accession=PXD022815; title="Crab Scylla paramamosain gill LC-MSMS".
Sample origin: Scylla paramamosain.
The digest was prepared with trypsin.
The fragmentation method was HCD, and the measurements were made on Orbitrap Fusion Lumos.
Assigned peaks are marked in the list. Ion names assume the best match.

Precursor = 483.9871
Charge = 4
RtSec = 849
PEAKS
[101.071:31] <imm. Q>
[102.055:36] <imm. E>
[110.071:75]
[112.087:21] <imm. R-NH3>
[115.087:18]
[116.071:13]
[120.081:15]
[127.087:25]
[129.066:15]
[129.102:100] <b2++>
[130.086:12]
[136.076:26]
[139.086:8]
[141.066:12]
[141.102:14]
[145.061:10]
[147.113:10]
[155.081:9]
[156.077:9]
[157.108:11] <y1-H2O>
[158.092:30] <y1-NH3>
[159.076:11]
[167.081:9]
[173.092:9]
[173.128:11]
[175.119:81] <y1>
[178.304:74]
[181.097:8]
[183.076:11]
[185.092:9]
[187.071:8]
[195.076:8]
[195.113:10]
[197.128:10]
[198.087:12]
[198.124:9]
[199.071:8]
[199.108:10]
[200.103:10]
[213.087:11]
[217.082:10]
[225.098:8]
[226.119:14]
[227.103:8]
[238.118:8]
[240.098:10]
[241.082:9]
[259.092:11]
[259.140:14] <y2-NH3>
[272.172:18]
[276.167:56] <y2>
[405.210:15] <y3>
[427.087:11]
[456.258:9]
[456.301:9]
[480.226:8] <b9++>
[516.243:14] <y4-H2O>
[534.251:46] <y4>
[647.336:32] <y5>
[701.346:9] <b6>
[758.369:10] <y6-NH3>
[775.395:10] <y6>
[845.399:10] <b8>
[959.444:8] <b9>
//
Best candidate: KKADEESGNAQQLEETR
Certainty: near certain, 99%
PTMs: none
Formula: C77H129N25O33
Matched intensity: 46%
Backbone bonds with an ion: 10 of 16
Protein match: Myosin motor domain-containing protein (O3P69_018921, A0AAW0SHC1)
Taxon: Scylla paramamosain
Neutral mass: 1931.919 Da
Order taken from the database: A3-E6, S7-G8, A10-Q11